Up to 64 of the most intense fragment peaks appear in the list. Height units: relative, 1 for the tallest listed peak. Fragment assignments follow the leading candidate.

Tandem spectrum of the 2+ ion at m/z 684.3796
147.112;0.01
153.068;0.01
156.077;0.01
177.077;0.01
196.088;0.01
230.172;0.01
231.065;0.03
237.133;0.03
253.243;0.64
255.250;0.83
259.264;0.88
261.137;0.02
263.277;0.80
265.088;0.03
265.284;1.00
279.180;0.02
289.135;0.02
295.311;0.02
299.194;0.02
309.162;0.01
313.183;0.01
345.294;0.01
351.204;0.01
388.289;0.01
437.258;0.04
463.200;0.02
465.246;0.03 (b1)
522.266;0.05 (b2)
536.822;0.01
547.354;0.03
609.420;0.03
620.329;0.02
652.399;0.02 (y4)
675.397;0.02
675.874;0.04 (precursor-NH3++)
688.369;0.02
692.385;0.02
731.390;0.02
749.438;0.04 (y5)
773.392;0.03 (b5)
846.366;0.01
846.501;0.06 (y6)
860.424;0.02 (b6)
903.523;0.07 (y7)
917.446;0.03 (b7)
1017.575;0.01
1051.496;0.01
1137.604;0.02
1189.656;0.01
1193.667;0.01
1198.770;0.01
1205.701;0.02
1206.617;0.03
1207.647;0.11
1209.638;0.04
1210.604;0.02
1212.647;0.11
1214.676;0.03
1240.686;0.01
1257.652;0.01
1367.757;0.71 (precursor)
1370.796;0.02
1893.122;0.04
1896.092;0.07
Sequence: (tmtpro)-C(cam)GPPGSGK(tmtpro)
Conf.: highly likely
Modified residues: a TMTpro tag on the N-terminus, carbamidomethylation on C1 and a TMTpro tag on K8
Formula: C46[13C]14H100N12[15N]4O17S
Theoretical neutral mass: 1366.7524 Da
Matched intensity: 17%
Cleavages seen: 7 of 7
Termini: one end was not made by the enzyme

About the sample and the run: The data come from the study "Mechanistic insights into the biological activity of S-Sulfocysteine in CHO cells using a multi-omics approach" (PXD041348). The sample was sourced from Cricetulus griseus. Recorded for this sample: run type: fraction series; strain: CHO-K1 GS; material: cells; extract: tryptic peptides, high pH reversed-phase fraction; fraction: fraction 3. Protease for the digest: trypsin. Instrument of acquisition: timsTOF Pro.